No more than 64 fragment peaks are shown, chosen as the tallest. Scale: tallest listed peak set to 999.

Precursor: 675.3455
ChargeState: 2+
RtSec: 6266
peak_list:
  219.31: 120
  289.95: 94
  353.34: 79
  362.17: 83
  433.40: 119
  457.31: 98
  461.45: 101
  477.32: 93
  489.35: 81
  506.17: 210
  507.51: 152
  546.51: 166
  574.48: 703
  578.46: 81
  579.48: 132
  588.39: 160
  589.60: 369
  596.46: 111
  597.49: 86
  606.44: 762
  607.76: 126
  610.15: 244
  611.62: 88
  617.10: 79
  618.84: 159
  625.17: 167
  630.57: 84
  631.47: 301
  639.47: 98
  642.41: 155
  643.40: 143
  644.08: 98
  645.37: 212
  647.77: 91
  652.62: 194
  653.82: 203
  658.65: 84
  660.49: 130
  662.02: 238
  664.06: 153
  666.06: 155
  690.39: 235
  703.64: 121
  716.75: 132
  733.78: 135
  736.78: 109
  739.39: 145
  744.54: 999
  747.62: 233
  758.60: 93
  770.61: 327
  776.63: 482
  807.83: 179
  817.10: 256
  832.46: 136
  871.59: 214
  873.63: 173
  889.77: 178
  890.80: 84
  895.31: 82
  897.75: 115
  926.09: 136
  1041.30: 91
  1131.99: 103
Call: FVDVLGLEEESL [0.99]
Mods: none; Elemental formula: C61H96N12O22; Precursor error: +0.2 ppm; Protein: Ubiquitin carboxyl-terminal hydrolase isozyme L1 (UCHL1, P09936); Residues: 28-39; Peptide ends: one end was not made by the enzyme
What each peak is: 744.54 (b7), 606.44 (y5), 574.48 (b5), 776.63 (y7), 631.47 (b6), 871.59 (y8-H2O), 873.63 (b8), 546.51 (a5), 588.39 (y5-H2O), 219.31 (y2 or a2), 433.40 (a4), 461.45 (b4), 477.32 (y4), 362.17 (b3)

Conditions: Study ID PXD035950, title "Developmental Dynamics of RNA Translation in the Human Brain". Species: Homo sapiens. Sample conditions: material: neurons. The enzyme used for digestion was trypsin. Instrument: LTQ Orbitrap Velos; fragmentation: CID. Expect fragment mass errors of up to 0.5 m/z.